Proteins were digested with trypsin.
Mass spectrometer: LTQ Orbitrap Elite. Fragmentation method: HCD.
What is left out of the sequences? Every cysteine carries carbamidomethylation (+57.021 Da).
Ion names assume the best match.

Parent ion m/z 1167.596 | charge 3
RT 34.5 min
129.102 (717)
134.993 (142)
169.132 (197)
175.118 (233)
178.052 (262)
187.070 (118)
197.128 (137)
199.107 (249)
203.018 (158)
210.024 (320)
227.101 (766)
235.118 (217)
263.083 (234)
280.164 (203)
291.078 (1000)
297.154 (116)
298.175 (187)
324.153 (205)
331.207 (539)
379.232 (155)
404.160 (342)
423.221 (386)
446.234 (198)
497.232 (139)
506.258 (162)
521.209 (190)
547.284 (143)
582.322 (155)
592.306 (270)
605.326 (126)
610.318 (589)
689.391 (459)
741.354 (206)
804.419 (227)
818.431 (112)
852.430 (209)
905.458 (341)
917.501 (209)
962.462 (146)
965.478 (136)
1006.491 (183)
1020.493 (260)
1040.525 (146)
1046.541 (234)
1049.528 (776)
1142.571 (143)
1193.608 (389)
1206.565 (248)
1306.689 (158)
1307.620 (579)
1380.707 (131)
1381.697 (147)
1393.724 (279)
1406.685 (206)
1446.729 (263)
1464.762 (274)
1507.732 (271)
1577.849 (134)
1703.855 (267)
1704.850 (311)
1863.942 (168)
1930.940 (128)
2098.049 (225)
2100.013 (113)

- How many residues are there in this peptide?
  A total of 32 residues.

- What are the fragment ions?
  1049.528 y19++ | 610.318 b6+ | 689.391 y6+ | 1193.608 y10+ | 1393.724 y12+ | 1464.762 y13+ | 592.306 b6-H2O+ | 1046.541 y9+ | 175.118 y1+ | 804.419 y7+ | 2098.049 y19+ | 917.501 y8+ | 1406.685 b26++ | 741.354 b7+ | 521.209 int. PHGND | 1863.942 y17+ | 1306.689 y11+ | 582.322 a6+ | 1040.525 y19-H2O++ | 962.462 b18++ | 1142.571 y21++ | 497.232 b5+ | 1577.849 y14+ | 1380.707 y25++

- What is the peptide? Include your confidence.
  (pyro)-QAGEKIMYTLVSVPHGNDIASLFELDATTLQR, very high, 99%